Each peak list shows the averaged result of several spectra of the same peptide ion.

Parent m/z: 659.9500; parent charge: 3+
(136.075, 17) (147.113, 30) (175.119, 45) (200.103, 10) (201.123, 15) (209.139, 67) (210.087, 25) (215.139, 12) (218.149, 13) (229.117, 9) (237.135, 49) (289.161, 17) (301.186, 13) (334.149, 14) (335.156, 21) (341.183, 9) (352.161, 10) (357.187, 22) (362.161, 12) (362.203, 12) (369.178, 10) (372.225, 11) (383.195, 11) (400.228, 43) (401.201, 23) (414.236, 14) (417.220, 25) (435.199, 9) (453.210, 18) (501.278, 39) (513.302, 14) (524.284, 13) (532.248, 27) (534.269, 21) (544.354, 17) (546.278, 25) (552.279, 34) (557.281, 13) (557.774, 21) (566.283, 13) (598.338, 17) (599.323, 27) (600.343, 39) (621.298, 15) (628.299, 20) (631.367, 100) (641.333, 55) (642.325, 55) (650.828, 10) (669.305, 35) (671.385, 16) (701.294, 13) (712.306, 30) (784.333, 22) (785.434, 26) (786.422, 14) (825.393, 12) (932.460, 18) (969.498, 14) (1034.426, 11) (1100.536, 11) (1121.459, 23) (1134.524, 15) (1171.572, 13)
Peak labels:
175.12 y1 +R
417.22 y3 +NQ
532.25 y4 +D
669.31 y5 +H
335.16 y5 2+
784.33 y6 +D
1034.43 y8 +SY
1121.46 y9 +S
237.14 b2 +HV
352.16 b3 +D
453.21 b4 +T
552.28 b5 +V
712.31 b6 +C(cam)
334.15 b3-H2O
435.20 b4-H2O
534.27 b5-H2O
209.14 a2
524.28 a5
136.08 immonium Y
Leading candidate: HVDTVC(cam)I(diox)SSYDHDNQR (secure)
Modified residues: carbamidomethylation on C6 and dioxidation on I7 | Elemental formula: C79H120N26O32S | Theoretical neutral mass: 1976.8283 Da | Cleavages seen: 12 of 15 | Protein: Xanthine-guanine phosphoribosyltransferase (gpt, P0A9M5) | Protein positions: 54-69 | Residues whose order the peaks leave open: H1-V2, S9-Y10, N14-Q15

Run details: The sample was obtained from Escherichia coli. Ions fragmented via HCD.